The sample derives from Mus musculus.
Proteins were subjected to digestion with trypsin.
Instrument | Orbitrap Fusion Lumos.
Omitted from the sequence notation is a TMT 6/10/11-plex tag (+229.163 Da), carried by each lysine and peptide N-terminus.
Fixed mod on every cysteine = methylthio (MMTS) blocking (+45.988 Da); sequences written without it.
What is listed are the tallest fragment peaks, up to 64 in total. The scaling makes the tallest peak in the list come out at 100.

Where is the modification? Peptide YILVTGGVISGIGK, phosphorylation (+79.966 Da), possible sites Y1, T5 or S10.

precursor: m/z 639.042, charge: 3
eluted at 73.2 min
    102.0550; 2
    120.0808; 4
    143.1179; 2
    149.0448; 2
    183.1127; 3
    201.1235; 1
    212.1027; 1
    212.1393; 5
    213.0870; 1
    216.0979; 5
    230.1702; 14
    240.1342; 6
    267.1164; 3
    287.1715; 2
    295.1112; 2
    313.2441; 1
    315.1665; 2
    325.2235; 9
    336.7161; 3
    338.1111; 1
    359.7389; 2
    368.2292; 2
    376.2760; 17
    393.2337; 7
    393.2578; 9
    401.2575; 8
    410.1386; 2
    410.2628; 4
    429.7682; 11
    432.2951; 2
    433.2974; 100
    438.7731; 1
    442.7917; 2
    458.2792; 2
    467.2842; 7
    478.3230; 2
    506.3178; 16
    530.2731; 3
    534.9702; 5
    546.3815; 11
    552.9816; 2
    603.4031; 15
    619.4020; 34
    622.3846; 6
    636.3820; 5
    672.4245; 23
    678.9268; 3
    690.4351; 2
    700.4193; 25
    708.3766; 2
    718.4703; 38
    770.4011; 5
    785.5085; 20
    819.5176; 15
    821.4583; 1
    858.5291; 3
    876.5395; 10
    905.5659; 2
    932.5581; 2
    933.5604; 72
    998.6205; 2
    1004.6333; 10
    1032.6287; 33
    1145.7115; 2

A modification at S10 accounts for b5 at 819.5176, b7 at 933.5604 and b8 at 1032.6287, whereas one at T5 does not. Take b3 at 619.4020, b4 at 718.4703 and b7 at 933.5604: this evidence fits S10 and not Y1. It is on S10, making the peptide YILVTGGVIS[Phospho]GIGK.

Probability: 99%
Identified fragments: 376.28 y1 +K | 433.30 y2 +G | 546.38 y3 +I | 603.40 y4 +G | 770.40 y5 +S[Phospho] | 393.23 b1 +Y | 506.32 b2 +I | 619.40 b3 +L | 718.47 b4 +V | 819.52 b5 +T | 876.54 b6 +G | 933.56 b7 +G | 1032.63 b8 +V | 1145.71 b9 +I | 672.42 y5-H3PO4 | 336.72 y5-H3PO4(2+) | 785.51 y6-H3PO4 | 393.26 y6-H3PO4(2+) | 442.79 y7-H3PO4(2+) | 998.62 y9-H3PO4 | 858.53 b6-H2O | 478.32 a2 | 905.57 a7 | 1004.63 a8 | 183.11 int VT-H2O | 201.12 int VT | 216.10 int TGG | 315.17 int VTGG | 338.11 int IS[Phospho]G | 230.17 intact tag